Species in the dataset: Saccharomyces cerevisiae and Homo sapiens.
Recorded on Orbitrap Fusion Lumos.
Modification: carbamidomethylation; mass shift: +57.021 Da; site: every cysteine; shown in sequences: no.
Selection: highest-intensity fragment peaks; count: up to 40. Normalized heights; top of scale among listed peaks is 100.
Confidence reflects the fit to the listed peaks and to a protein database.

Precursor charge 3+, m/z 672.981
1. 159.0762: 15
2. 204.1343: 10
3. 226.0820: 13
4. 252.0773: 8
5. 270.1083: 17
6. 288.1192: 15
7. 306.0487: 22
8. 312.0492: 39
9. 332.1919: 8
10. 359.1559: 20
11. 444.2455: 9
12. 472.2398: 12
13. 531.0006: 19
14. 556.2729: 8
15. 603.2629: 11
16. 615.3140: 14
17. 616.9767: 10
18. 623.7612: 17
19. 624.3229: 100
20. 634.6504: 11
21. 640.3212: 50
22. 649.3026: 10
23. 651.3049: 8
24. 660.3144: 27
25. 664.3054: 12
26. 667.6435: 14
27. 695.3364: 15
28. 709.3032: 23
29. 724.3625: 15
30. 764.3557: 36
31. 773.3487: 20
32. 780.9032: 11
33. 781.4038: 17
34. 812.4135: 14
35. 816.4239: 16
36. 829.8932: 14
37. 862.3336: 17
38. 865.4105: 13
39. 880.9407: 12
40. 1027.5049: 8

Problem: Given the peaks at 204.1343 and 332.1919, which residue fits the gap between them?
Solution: Gap 128.0576: glutamine (Q), residue mass 128.0586.

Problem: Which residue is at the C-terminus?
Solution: K, lysine.

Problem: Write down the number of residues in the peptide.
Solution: A total of 18 residues.

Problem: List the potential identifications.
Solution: {"ASEALKPDSQKS(+79.97)YAEQGK": "99%"}

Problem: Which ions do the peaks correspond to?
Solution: 204.13 [y2]; 332.19 [y3]; 695.34 [y6]; 862.33 [y7]; 603.26 [y10^2]; 709.30 [y12^2]; 773.35 [y13^2]; 829.89 [y14^2]; 865.41 [y15^2]; 649.30 [y17^3]; 159.08 [b2]; 288.12 [b3]; 359.16 [b4]; 472.24 [b5]; 812.41 [b8]; 1027.50 [b10]; 764.36 [y7-H3PO4]; 660.31 [y12-H3PO4^2]; 724.36 [y13-H3PO4^2]; 780.90 [y14-H3PO4^2]; 816.42 [y15-H3PO4^2]; 880.94 [y16-H3PO4^2]; 270.11 [b3-H2O]; 444.25 [a5]; 640.32 [p-H3PO4^3]; 556.27 [PDSQK internal]; 781.40 [y14-H3PO4^2 iso1]